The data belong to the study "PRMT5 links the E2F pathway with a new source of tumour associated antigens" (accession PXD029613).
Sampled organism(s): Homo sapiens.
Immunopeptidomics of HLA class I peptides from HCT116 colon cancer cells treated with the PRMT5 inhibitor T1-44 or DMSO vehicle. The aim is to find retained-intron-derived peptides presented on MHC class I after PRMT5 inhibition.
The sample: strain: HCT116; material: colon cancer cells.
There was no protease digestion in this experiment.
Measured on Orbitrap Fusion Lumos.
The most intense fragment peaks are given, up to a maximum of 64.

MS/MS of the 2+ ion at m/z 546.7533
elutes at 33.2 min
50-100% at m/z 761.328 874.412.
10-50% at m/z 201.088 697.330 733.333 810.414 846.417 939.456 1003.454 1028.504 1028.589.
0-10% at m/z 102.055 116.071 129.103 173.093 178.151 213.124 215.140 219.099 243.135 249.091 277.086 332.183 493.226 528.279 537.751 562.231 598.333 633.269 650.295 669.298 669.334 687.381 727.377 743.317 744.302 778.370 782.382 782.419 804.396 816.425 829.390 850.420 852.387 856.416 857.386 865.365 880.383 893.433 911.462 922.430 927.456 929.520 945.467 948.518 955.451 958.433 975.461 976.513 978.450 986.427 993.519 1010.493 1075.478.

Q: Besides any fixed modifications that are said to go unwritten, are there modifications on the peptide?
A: Yes, it has oxidation on M1.

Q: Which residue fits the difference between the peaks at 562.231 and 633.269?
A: The gap is 71.038, which matches alanine (A), residue mass 71.037.

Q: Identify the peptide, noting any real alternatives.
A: M(ox)EERAQLEA (0.99)

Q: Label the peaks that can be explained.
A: 219.099 [y2], 332.183 [y3], 687.381 [y6], 816.425 [y7], 945.467 [y8], 277.086 [b2], 562.231 [b4], 633.269 [b5], 761.328 [b6], 874.412 [b7], 1003.454 [b8], 201.088 [y2-18], 927.456 [y8-18], 697.330 [b6-64], 743.317 [b6-18], 744.302 [b6-17], 810.414 [b7-64], 857.386 [b7-17], 939.456 [b8-64], 986.427 [b8-17], 493.226 [b8-18^2+], 249.091 [a2], 733.333 [a6], 846.417 [a7], 975.461 [a8], 537.751 [prec-18^2+], 215.140 [int LE-28], 243.135 [int LE], 102.055 [immonium E]